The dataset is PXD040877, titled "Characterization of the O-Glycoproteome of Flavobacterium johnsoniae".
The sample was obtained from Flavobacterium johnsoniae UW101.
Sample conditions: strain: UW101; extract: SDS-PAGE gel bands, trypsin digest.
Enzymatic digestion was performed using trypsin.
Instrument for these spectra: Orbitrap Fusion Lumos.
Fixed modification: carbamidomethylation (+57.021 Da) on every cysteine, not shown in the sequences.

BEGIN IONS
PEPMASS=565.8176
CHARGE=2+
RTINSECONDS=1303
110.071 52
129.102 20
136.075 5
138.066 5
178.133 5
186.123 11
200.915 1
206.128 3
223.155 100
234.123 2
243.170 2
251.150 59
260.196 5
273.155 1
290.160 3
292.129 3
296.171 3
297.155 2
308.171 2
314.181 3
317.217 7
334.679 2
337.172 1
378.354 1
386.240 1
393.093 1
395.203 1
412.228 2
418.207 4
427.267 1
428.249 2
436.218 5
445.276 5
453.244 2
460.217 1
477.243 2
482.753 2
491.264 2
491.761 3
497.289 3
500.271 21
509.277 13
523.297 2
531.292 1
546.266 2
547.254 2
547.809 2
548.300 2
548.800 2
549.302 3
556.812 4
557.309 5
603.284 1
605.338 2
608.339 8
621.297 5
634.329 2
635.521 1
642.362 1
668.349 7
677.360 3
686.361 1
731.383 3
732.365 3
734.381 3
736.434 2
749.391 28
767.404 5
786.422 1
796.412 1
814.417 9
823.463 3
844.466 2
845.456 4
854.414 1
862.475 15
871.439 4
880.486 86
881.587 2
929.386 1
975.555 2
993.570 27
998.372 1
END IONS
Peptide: HIGSKYQGKL
Reliability: confident, 99%
Modified residues: none; Monoisotopic mass: 1129.6244 Da; Cleavages seen: 9 of 9; Measured neutral mass: 1129.621 Da; Residues whose order the peaks leave open: none
Interpreted peaks: immonium H = 110.071 | immonium Y = 136.075 | int. GK = 186.123 | a2 = 223.155 | y2-NH3 = 243.170 | b2 = 251.150 | y2 = 260.196 | int. GSK = 273.155 | b3-H2O = 290.160 | int. YQ = 292.129 | b3 = 308.171 | int. QGK = 314.181 | y3 = 317.217 | b6-H2O++ = 334.679 | int. IGSK = 386.240 | b4 = 395.203 | y4-H2O = 427.267 | y4-NH3 = 428.249 | int. GSKY = 436.218 | y4 = 445.276 | int. KYQG = 477.243 | b9-H2O++ = 491.264 | b9-NH3++ = 491.761 | y9++ = 497.289 | b9++ = 500.271 | b5 = 523.297 | precursor-H2O++ = 556.812 | precursor-NH3++ = 557.309 | y5 = 608.339 | b6-H2O = 668.349 | b6 = 686.361 | y6 = 736.434 | a7 = 786.422 | b7-H2O = 796.412 | b7 = 814.417 | y7 = 823.463 | b8-NH3 = 854.414 | y8-H2O = 862.475 | b8 = 871.439 | y8 = 880.486 | y9-H2O = 975.555 | y9 = 993.570